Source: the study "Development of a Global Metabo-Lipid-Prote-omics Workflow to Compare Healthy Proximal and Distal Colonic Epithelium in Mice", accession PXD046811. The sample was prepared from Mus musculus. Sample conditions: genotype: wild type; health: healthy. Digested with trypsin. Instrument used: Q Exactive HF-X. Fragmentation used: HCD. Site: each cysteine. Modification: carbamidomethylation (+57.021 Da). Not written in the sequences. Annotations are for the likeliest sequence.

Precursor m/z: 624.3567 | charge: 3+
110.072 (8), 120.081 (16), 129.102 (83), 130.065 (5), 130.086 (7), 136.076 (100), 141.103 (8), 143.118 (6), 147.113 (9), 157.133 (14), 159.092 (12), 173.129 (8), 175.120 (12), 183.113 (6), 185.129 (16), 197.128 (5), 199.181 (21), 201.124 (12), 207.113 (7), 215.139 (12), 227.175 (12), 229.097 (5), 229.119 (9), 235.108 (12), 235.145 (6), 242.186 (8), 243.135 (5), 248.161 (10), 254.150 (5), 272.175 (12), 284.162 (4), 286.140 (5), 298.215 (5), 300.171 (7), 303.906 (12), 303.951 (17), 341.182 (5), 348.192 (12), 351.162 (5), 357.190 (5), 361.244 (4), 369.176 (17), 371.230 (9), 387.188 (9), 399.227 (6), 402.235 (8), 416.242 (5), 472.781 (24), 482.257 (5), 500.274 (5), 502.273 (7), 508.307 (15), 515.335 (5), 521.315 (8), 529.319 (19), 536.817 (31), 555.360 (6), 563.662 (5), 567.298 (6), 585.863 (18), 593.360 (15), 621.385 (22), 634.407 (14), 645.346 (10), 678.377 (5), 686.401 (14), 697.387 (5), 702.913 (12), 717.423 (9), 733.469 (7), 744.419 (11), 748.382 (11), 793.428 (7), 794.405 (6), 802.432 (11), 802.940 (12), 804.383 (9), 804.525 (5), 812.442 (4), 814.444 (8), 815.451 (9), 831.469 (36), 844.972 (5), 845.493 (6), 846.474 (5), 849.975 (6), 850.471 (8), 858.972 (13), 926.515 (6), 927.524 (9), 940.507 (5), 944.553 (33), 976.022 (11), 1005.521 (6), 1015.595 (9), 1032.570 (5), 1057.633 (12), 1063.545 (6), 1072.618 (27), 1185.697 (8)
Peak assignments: immonium F at 120.081, immonium W at 159.092, y1 at 175.120, a2 at 201.124, b2 at 229.119, b3 at 286.140, WLG internal at 357.190, b4-H2O at 369.176, b4 at 387.188, b5-H2O at 482.257, b5 at 500.274, y9++ at 508.307, y4 at 521.315, y10++ at 536.817, y11++ at 593.360, y5 at 634.407, y12++ at 686.401, y6 at 733.469, y7 at 804.525, y9 at 1015.595, y10 at 1072.618, y11 at 1185.697
Top candidate: LDGTIWLGPNAVLAFKR - very strong
Modifications: none
Monoisotopic mass: 1870.0465 Da
Precursor mass error: +0.9 ppm
Explained intensity: 22%
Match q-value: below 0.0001
Protein's organism: Mus musculus
Measured neutral mass: 1870.048 Da
Residues the ladder does not order: L1-D2, P9-N10, A14-K16